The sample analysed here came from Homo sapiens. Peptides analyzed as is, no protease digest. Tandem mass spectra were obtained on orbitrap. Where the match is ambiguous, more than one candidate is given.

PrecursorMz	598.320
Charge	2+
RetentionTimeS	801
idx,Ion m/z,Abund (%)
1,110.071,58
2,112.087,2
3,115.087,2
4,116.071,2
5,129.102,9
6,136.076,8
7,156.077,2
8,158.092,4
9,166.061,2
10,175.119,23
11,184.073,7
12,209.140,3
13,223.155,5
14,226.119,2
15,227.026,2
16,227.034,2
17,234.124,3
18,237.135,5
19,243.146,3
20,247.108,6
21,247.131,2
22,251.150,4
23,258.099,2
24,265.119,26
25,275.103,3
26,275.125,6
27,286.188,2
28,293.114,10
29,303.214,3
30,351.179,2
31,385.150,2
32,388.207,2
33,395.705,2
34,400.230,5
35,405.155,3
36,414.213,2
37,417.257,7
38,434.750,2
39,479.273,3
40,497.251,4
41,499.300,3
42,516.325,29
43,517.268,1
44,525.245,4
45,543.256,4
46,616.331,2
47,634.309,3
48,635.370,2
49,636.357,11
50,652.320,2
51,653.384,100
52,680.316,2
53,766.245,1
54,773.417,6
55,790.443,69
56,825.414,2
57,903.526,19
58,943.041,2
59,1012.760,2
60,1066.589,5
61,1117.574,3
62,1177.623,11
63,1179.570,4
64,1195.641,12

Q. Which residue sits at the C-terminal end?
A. Arginine, symbol R.

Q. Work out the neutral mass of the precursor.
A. 1194.625 Da [(m/z − 1.00728) × 2].

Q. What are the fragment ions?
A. 110.071 is H immonium; 112.087 is R-NH3 immonium; 136.076 is Y immonium; 158.092 is y1-NH3; 175.119 is y1; 209.140 is int HV-CO; 223.155 is int LH-CO; 237.135 is int HV; 243.146 is int NK; 247.131 is int HH-CO; 251.150 is int LH; 265.119 is a2; 275.103 is b2-H2O; 275.125 is int HH; 286.188 is y2-NH3; 293.114 is b2; 303.214 is y2; 351.179 is int HVN; 388.207 is int LHH; 400.230 is y3-NH3; 414.213 is int YLH; 417.257 is y3; 479.273 is int HVNK; 499.300 is y4-NH3; 516.325 is y4; 525.245 is b4-H2O; 543.256 is b4; 636.357 is y5-NH3; 652.320 is a5; 653.384 is y5; 680.316 is b5; 773.417 is y6-NH3; 790.443 is y6; 903.526 is y7; 1066.589 is y8; 1195.641 is prec

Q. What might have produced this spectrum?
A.
1) EYLHHVNKR - high, 99%

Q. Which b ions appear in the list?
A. b2, b4 and b5.

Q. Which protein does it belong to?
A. Cullin-4B (CUL4B, Q13620), residues 412 to 420.

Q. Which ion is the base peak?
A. The peak at m/z 653.384 is the ion y5, which here means the last 5 residues (HVNKR), charge 1+.